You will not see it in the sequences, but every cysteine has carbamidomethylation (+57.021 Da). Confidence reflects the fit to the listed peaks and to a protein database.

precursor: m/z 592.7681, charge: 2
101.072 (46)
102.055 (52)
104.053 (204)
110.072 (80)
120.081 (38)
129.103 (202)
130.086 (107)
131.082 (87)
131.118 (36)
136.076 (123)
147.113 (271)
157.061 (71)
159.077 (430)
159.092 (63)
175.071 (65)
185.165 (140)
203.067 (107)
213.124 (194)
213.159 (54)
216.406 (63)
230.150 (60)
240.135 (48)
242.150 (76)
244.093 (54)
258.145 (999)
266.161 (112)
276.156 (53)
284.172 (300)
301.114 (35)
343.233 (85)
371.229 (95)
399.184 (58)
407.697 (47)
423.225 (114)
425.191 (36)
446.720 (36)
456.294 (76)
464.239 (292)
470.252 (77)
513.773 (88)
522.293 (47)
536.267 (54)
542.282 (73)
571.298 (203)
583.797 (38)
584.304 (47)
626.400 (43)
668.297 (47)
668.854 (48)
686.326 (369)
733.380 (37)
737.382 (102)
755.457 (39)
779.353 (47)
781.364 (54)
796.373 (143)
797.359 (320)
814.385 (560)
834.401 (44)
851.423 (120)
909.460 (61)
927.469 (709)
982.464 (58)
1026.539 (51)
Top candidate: SDMNSQVFEK - 99%
Modifications: none
Formula: C49H77N13O19S
Theoretical neutral mass: 1183.5179 Da
Precursor mass error: +3.1 ppm
Explained intensity: 31%
Backbone bonds with an ion: 7 of 9
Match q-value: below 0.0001
Protein match: Transport and Golgi organization protein 1 homolog (Mia3, Q8BI84)
Order taken from the database: S1-D2, S5-Q6
Matched peaks: y1 (147.11), y2 (276.16), y3 (423.23), y4 (522.29), y6 (737.38), y7 (851.42), y8 (982.46), b2 (203.07), y1-H2O (129.10), y1-NH3 (130.09), y2-H2O (258.15), y7-NH3 (834.40), a2 (175.07), immonium Q (101.07), immonium E (102.06), immonium M (104.05), immonium F (120.08)
Likely also present: TGVIQDTWHK, charge 2, m/z 592.81; its peaks: b2 (159.08), y2 (284.17), b4 (371.23), y3 (470.25), y4 (571.30), y5 (686.33), y6 (814.39), y7 (927.47), y8 (1026.54)

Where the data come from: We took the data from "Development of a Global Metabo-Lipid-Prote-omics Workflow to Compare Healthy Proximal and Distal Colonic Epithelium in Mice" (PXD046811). Sample: Mus musculus. Sample details: genotype: wild type; health: healthy. Digest: trypsin. Spectra were acquired by HCD fragmentation; the instrument was Q Exactive HF-X.